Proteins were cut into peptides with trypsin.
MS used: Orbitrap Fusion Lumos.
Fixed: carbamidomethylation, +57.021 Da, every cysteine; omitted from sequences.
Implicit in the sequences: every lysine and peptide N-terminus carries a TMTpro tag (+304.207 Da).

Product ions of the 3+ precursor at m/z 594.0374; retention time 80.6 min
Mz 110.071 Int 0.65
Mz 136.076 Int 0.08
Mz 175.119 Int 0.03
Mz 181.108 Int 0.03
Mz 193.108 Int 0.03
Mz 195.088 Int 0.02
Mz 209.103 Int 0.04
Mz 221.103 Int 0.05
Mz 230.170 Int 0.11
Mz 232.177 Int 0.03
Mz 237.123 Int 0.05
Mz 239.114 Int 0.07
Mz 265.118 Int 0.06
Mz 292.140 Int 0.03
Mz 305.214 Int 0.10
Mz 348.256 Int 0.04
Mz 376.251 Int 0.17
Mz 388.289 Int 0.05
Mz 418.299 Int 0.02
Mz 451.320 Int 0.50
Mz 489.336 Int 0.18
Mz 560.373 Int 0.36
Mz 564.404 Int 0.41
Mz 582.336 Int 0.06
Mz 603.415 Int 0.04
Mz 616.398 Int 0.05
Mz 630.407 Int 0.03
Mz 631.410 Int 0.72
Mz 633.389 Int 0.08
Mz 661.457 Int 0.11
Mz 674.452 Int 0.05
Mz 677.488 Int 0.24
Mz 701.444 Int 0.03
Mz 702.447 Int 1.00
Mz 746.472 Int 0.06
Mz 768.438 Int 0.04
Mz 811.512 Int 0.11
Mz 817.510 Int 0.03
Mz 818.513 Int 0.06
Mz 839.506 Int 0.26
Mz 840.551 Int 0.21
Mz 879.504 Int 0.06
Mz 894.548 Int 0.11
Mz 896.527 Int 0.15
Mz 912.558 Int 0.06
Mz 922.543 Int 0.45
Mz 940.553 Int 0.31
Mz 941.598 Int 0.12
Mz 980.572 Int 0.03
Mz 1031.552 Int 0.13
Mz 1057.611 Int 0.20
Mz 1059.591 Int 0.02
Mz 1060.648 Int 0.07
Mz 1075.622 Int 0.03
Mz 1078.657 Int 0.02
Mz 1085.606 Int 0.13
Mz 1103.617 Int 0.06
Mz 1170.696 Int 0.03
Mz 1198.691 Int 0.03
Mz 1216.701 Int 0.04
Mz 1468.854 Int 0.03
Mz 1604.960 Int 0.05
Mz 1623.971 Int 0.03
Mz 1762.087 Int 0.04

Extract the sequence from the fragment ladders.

Precursor: m/z 594.0374; charge: 3+; neutral mass: 1779.090 Da.

With water plus a proton (19.018) as the starting point, the y ladder from the C-terminus reads:
y1 451.320: +432.302 = K(+304.21)
y2 564.404: +113.084 = L/I
y3 677.488: +113.084 = L/I
y4 840.551: +163.063 = Y
y5 941.598: +101.047 = T
y6 1078.657: +137.059 = H
MH+ minus the last y ion: 701.44 = an unread stretch

b ions in order from the N-terminus, measured from a proton (1.007):
b1 376.251: +375.244 = A with the terminal +304.21
b2 489.336: +113.085 = L/I
b3 560.373: +71.037 = A
b4 631.410: +71.037 = A
b5 702.447: +71.037 = A
b6 839.506: +137.059 = H
b7 940.553: +101.047 = T
b8 1103.617: +163.064 = Y
b9 1216.701: +113.084 = L/I
Mass difference, last b ion to MH+ minus H2O: 545.39 = a gap that may be K(+304.21) + L/I (this step gives no order)

AIAAAHTYLLK matches; calculated mass 1779.090 Da. Note that the steps do not separate L from I.

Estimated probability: 0.99
Explained peaks:
y1 451.320
y2 564.404
y3 677.488
y4 840.551
y5 941.598
y6 1078.657
b1 376.251
b2 489.336
b3 560.373
b4 631.410
b5 702.447
b6 839.506
b7 940.553
b8 1103.617
b9 1216.701
y6-H2O 1060.648
b7-H2O 922.543
b8-H2O 1085.606
b9-H2O 1198.691
a1 348.256
a4 603.415
a5 674.452
a6 811.512
a7 912.558
a8 1075.622
internal AH-CO 181.108
internal AH 209.103
internal HT-H2O 221.103
internal TY-CO 237.123
internal HT 239.114
internal TY 265.118
imm H 110.071
imm Y 136.076
cleaved tag 305.214